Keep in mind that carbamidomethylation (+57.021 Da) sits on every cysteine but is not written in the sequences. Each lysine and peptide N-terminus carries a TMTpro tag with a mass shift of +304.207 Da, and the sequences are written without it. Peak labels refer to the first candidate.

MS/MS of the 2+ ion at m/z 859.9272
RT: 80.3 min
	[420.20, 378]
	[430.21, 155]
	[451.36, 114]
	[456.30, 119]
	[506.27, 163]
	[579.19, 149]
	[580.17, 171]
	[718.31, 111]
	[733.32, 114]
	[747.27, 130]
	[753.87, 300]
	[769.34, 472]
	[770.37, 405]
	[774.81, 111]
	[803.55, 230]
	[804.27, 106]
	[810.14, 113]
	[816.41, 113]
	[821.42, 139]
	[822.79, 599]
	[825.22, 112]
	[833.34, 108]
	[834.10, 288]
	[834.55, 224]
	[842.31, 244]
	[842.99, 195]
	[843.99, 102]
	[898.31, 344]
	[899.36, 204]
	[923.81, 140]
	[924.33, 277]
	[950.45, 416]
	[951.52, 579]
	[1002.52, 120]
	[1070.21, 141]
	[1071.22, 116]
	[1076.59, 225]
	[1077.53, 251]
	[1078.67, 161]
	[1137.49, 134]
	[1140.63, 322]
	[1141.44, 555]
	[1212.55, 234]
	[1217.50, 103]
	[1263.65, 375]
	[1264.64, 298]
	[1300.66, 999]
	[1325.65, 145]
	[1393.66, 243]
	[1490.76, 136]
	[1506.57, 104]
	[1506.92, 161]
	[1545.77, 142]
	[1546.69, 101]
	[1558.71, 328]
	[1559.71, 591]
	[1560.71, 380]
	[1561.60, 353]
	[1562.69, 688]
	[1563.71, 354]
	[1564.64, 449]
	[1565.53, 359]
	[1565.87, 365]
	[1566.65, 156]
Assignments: b4+ 769.34, y8+ 950.45, b1+ 420.20, b5+ 898.31, b7+ 1140.63, b5+ isotope 899.36, y5+ 579.19, y7+ 821.42
Best match: DYADEIEAIYRG (prob. 0.90)
Chemical formula: C70[13C]7H116N16[15N]2O26; Monoisotopic mass: 1717.8484 Da; Share of listed intensity explained: 15%; Backbone bonds with an ion: 4 of 11; Source protein: Acyl-CoA synthetase (KY5_2116, A0A291Q6R7); Species: Streptomyces formicae

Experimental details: The sample was obtained from Streptomyces formicae. Protease: trypsin. Mass spectrometer: Orbitrap Eclipse. Fragmentation method: CID. Expect fragment mass errors of up to 0.5 m/z.